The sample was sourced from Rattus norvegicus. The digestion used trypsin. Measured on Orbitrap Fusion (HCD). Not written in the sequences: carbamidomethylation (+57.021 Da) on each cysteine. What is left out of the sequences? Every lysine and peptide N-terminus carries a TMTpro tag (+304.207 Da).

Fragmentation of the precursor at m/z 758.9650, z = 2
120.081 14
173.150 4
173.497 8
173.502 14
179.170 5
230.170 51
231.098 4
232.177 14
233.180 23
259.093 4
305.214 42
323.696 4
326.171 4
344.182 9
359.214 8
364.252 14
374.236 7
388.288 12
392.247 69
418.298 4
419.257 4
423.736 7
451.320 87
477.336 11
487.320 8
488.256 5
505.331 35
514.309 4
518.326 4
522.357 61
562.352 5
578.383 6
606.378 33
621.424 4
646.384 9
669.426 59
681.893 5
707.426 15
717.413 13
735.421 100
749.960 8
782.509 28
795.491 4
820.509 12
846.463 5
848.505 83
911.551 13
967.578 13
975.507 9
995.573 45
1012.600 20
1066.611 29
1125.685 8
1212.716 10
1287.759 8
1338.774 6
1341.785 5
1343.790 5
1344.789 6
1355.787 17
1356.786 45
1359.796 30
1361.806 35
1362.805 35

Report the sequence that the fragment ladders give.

For precursor m/z 758.9650 and charge 2+: neutral mass 1515.915 Da.

From a start of water plus a proton (19.018), the y ions read from the C-terminal end:
y1 451.320: +432.302 = K(+304.21)
y2 522.357: +71.037 = A
y3 669.426: +147.069 = F
y4 782.509: +113.083 = L/I
y5 911.551: +129.042 = E
y6 1012.600: +101.049 = T
y7 1125.685: +113.085 = L/I
Between the last y ion and the whole peptide (MH+): 391.24 = S with the terminal +304.21

Take a proton (1.007) as the start and read the b series from the N-terminus:
b1 392.247: +391.240 = S with the terminal +304.21
b2 505.331: +113.084 = L/I
b3 606.378: +101.047 = T
b4 735.421: +129.043 = E
b5 848.505: +113.084 = L/I
b6 995.573: +147.068 = F
b7 1066.611: +71.038 = A
The gap from the last b ion to the whole peptide (MH+, less water) is 432.30, which corresponds to K(+304.21)

So the match is SLTELFAK, and its mass works out to 1515.916 Da. The steps do not tell L from I, so the letters chosen there are not shown by the ladders.

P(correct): 0.99
Peak assignments: y1 = 451.32, y2 = 522.36, y3 = 669.43, y4 = 782.51, y5 = 911.55, y6 = 1012.60, y7 = 1125.69, b1 = 392.25, b2 = 505.33, b3 = 606.38, b4 = 735.42, b5 = 848.51, b6 = 995.57, b7 = 1066.61, b2-H2O = 487.32, b4-H2O = 717.41, a1 = 364.25, a2 = 477.34, a3 = 578.38, a4 = 707.43, a5 = 820.51, a6 = 967.58, precursor-H2O++ = 749.96, int TE = 231.10, int LTE-H2O = 326.17, int LTE = 344.18, imm. F = 120.08, cleaved tag = 305.21
Further peaks fit a co-eluting peptide: NVQAEEMVEFSSGLK (3+, m/z 759.41): b2 = 518.33, y3 = 621.42, b3 = 646.38, y5 = 795.49, b5 = 846.46, b6 = 975.51